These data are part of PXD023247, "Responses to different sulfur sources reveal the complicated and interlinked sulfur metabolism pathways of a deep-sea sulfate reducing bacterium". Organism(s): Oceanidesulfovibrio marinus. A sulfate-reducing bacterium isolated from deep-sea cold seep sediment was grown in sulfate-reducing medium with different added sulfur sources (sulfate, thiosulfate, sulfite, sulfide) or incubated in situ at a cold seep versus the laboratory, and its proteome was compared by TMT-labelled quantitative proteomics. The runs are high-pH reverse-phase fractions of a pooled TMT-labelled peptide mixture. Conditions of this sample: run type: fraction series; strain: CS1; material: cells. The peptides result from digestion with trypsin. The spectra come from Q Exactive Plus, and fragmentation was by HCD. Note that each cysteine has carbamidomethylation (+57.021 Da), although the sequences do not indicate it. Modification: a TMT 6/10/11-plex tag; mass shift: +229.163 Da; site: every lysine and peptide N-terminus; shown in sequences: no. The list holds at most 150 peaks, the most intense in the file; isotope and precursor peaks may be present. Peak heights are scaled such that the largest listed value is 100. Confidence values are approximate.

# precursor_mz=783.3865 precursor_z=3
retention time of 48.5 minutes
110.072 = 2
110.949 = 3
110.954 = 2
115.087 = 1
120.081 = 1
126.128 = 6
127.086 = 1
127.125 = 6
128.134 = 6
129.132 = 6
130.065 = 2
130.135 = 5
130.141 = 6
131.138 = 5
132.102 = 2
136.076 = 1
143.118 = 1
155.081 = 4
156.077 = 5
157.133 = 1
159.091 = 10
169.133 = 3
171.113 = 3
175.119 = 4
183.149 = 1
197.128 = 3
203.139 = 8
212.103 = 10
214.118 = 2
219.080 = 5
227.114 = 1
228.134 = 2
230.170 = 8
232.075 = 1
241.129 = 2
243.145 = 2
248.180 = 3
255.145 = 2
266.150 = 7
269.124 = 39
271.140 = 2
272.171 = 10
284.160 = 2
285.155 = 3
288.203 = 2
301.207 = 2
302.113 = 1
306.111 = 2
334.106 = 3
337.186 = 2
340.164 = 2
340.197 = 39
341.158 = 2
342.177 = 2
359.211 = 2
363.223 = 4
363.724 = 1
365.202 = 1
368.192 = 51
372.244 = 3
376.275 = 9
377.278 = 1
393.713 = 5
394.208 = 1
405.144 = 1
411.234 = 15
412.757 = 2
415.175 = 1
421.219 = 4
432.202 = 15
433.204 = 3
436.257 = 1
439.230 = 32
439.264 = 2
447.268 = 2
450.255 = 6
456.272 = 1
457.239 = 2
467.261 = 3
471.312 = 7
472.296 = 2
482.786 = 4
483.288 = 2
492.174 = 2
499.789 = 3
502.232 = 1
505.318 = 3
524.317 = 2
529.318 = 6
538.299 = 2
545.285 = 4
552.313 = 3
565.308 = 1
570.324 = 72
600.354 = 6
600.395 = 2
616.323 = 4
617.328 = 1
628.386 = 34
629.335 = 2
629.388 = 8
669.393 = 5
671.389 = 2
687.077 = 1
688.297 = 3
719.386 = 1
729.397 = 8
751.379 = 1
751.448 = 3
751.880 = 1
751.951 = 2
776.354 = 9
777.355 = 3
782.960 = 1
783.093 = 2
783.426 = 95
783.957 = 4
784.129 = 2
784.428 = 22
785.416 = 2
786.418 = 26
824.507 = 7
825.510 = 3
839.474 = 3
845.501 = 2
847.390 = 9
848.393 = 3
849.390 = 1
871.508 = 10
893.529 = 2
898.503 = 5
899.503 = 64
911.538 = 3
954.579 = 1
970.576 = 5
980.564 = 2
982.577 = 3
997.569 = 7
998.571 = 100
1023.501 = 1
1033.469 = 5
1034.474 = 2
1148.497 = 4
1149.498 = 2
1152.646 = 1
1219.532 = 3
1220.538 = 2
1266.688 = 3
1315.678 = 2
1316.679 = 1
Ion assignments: y1 +R = 175.119; y2 +P = 272.171; y3 +C = 432.202; y4 +I = 545.285; y5 +A = 616.323; y6 +C = 776.354; y7 +A = 847.390; y8 +W = 1033.469; y9 +D = 1148.497; y10 +A = 1219.532; b1 +E = 359.211; b2 +L = 472.296; b3 +G = 529.318; b4 +V = 628.386; b6 +PV = 824.507; b7 +S = 911.538; b8 +A = 982.577; b11 +M(+15.99)AD = 1315.678; y2-NH3 = 255.145; y3-NH3 = 415.175; b7-H2O = 893.529; a4 = 600.395; a8 = 954.579; immonium W = 159.091; cleaved tag = 230.170; reporter = 126.128; reporter = 127.125; reporter = 128.134; reporter = 129.132; reporter = 130.135; reporter = 130.141; reporter = 131.138; y3 13C = 433.204; y5 13C = 617.328; b4 13C = 629.388; y6 13C = 777.355; b6 13C = 825.510; y7 13C = 848.393; y7 13C2 = 849.390; y8 13C = 1034.474; y9 13C = 1149.498; y10 13C = 1220.538; b11 13C = 1316.679
Peptide call: ELGVPVSAM(+15.99)ADWACAICPR [99%]
Modifications: oxidation on M9
Formula: C98[13C]4H163N26[15N]O30S3
Error: +2.2 ppm
Intensity explained: 21%
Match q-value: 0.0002
Source protein: Diaminopimelate epimerase (dapF, A0A6P1ZCQ3)
Taxon: Oceanidesulfovibrio marinus
Measured neutral mass: 2347.138 Da
Stretches of unproven order: P5-V6